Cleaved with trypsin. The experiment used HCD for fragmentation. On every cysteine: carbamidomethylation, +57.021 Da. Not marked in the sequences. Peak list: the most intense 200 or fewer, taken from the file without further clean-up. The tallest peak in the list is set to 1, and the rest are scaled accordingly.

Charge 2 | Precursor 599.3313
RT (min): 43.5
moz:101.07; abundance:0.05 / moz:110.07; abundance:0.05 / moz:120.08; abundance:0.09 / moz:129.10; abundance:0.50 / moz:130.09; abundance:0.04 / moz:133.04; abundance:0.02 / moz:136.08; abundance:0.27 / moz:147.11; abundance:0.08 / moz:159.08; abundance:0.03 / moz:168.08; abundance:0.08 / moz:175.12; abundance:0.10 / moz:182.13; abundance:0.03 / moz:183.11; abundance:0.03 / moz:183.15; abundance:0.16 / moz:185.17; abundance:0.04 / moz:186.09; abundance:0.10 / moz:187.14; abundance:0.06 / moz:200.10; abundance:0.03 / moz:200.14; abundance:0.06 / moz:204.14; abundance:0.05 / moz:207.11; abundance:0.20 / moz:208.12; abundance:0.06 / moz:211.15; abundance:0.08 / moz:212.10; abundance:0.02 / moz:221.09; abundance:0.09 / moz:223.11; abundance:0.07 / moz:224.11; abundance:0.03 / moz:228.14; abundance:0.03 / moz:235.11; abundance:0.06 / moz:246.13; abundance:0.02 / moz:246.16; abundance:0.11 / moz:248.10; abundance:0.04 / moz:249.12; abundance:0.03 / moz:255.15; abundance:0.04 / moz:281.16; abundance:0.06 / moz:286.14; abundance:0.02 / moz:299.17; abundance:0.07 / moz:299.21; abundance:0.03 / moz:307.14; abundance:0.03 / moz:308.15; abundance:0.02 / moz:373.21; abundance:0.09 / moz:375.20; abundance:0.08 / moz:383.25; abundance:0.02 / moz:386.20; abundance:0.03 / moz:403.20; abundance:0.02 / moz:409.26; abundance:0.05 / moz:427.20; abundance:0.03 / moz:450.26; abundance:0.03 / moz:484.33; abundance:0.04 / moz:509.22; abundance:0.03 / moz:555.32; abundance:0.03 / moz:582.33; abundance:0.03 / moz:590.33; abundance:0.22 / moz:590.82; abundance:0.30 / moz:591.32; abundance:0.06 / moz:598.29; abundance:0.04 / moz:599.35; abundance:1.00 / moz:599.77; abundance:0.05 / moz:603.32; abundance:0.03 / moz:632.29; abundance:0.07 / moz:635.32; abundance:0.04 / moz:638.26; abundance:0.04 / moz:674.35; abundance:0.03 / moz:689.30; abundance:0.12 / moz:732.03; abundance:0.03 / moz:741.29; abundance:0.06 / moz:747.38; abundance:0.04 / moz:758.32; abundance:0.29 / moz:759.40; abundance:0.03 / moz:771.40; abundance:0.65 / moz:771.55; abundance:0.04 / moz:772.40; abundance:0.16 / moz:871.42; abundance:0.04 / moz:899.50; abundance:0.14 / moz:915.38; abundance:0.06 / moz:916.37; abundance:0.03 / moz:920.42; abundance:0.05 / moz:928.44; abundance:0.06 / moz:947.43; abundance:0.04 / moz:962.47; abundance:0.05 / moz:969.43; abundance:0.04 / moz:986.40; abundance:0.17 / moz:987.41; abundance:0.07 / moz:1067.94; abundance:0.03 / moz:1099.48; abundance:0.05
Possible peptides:
* QGIKPALDEAR, very strong, 99%
Modifications: none
Chemical formula: C51H88N16O17
Monoisotopic mass: 1196.6513 Da
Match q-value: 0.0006
Observed mass: 1196.648 Da
Residues whose order the peaks leave open: Q1-G2, L7-D8
Peak annotations:
771.40 → y7
590.82 → parent-NH3^2
590.33 → parent-H2O^2
772.40 → y7+i
899.50 → y8
246.16 → y2
186.09 → b2
175.12 → y1
375.20 → y3
168.08 → b2-H2O
299.17 → b3
281.16 → b3-H2O
101.07 → a1
409.26 → b4-H2O
450.26 → y8^2
386.20 → y7^2
603.32 → y5
674.35 → y6
299.21 → int(GIK)